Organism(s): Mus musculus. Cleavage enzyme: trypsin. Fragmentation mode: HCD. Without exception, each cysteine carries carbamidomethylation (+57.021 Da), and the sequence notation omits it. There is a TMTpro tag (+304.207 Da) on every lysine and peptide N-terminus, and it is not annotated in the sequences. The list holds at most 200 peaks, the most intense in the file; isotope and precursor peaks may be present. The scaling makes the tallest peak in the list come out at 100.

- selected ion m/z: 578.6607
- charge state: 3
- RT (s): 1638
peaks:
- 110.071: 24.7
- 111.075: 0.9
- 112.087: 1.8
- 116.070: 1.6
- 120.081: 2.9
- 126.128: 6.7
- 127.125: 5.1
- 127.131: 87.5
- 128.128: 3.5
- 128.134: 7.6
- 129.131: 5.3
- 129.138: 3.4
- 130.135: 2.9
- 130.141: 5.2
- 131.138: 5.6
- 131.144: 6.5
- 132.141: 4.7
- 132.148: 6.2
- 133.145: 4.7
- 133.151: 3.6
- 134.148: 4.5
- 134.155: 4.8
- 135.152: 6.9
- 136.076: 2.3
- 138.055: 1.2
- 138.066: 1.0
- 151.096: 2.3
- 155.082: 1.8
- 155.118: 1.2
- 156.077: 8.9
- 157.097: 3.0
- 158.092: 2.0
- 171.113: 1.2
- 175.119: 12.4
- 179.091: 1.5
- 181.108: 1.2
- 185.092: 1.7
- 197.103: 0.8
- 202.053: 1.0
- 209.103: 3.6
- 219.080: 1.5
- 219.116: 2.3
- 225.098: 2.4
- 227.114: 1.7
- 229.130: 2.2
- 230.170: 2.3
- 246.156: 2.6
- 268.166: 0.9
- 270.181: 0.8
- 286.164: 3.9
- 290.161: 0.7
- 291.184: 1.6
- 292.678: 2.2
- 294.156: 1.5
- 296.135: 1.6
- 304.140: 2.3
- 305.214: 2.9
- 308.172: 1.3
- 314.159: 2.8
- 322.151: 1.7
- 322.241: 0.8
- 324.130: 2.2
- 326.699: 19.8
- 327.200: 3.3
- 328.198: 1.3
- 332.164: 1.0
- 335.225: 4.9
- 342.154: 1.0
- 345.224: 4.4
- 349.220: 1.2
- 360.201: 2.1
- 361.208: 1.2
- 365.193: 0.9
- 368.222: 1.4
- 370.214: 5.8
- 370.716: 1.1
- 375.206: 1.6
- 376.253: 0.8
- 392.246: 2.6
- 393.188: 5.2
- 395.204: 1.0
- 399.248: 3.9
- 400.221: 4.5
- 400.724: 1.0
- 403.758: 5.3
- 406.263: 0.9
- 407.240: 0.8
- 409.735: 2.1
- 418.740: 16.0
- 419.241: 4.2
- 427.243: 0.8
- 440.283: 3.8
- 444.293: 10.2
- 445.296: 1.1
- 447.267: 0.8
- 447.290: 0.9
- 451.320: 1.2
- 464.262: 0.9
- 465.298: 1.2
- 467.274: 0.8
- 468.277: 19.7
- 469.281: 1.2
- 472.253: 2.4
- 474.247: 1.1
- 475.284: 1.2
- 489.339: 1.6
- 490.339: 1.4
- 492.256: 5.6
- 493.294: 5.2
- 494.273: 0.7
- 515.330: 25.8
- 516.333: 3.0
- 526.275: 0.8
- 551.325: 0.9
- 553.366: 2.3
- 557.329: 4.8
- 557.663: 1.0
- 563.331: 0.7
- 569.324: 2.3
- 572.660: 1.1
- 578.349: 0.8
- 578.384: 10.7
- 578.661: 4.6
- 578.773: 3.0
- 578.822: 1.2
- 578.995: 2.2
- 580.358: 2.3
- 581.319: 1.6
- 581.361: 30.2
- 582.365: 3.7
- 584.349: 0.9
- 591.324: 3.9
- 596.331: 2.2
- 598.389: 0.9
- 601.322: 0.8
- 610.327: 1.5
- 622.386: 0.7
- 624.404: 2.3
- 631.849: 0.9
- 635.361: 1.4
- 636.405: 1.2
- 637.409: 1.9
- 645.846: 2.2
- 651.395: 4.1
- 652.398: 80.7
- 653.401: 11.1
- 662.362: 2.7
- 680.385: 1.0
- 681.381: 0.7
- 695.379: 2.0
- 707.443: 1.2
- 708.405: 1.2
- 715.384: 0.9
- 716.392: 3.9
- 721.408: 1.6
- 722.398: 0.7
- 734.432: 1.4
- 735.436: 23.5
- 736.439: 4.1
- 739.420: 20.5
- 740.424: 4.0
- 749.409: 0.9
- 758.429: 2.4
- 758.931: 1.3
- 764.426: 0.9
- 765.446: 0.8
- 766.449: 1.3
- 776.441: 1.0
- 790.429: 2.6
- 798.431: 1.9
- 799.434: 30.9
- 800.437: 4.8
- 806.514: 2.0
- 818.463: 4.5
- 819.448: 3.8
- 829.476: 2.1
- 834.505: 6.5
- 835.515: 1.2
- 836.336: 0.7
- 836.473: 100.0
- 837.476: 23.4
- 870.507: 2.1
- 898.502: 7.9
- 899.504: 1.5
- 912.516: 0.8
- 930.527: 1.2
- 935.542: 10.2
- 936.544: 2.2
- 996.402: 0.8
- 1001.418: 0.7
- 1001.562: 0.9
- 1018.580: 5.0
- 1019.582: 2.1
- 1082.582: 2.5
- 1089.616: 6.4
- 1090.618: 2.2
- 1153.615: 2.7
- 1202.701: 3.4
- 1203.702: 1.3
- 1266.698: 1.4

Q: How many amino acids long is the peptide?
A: Peptide length = 13 residues.

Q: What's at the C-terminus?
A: Arginine (R).

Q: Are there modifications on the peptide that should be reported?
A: The answer is yes: oxidation on M4.

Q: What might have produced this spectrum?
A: YLAM[Oxidation]VPSHAVVAR (0.99)

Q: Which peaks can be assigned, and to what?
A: 175.119 (y1); 246.156 (y2); 345.224 (y3); 444.293 (y4); 515.330 (y5); 326.699 (y6++); 739.420 (y7); 370.214 (y7++); 836.473 (y8); 418.740 (y8++); 935.542 (y9); 1153.615 (y11); 1266.698 (y12); 468.277 (b1); 581.361 (b2); 652.398 (b3); 799.434 (b4); 898.502 (b5); 1082.582 (b7); 610.327 (b8++); 645.846 (b9++); 695.379 (b10++); 158.092 (y1-NH3); 229.130 (y2-NH3); 328.198 (y3-NH3); 635.361 (y6-NH3); 721.408 (y7-H2O); 722.398 (y7-NH3); 818.463 (y8-H2O); 819.448 (y8-NH3); 409.735 (y8-H2O++); 1018.580 (y10-CH4SO); 1089.616 (y11-CH4SO); 1202.701 (y12-CH4SO); 735.436 (b4-CH4SO); 834.505 (b5-CH4SO); 601.322 (b8-H2O++); 440.283 (a1); 553.366 (a2); 624.404 (a3); 870.507 (a5); 557.329 (p-CH4SO+++); 572.660 (p-H2O+++); 578.661 (p+++); 157.097 (int PS-CO); 171.113 (int AV); 181.108 (int HA-CO); 185.092 (int PS); 197.103 (int SH-CO); 209.103 (int HA); 219.080 (int AM[Oxidation]); 225.098 (int SH); 270.181 (int AVV); 296.135 (int SHA); 304.140 (int PSH-H2O); 308.172 (int HAV); 322.151 (int PSH); 332.164 (int LAM[Oxidation]); 393.188 (int PSHA); 395.204 (int SHAV); 407.240 (int HAVV); 492.256 (int PSHAV); 591.324 (int PSHAVV); 110.071 (imm. H); 112.087 (imm. R-NH3); 136.076 (imm. Y); 305.214 (whole tag); 126.128 (reporter ion); 127.125 (reporter ion); 127.131 (reporter ion); 128.128 (reporter ion); 128.134 (reporter ion); 129.131 (reporter ion); 129.138 (reporter ion); 130.135 (reporter ion); 130.141 (reporter ion); 131.138 (reporter ion); 131.144 (reporter ion); 132.141 (reporter ion); 132.148 (reporter ion); 133.145 (reporter ion); 133.151 (reporter ion); 134.148 (reporter ion); 134.155 (reporter ion); 135.152 (reporter ion); 111.075 (imm. H isotope); 327.200 (y6++ isotope); 370.716 (y7++ isotope); 419.241 (y8++ isotope); 445.296 (y4 isotope); 469.281 (b1 isotope); 516.333 (y5 isotope); 557.663 (p-CH4SO+++ isotope); 578.995 (p+++ isotope); 582.365 (b2 isotope); 653.401 (b3 isotope); 736.439 (b4-CH4SO isotope); 740.424 (y7 isotope); 800.437 (b4 isotope); 835.515 (b5-CH4SO isotope); 837.476 (y8 isotope); 899.504 (b5 isotope); 936.544 (y9 isotope); 1019.582 (y10-CH4SO isotope); 1090.618 (y11-CH4SO isotope); 1203.702 (y12-CH4SO isotope)

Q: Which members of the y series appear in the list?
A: y1, y2, y3, y4, y5, y6, y7, y8, y9, y11 and y12.

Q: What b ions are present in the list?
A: b1, b2, b3, b4, b5, b7, b8, b9 and b10.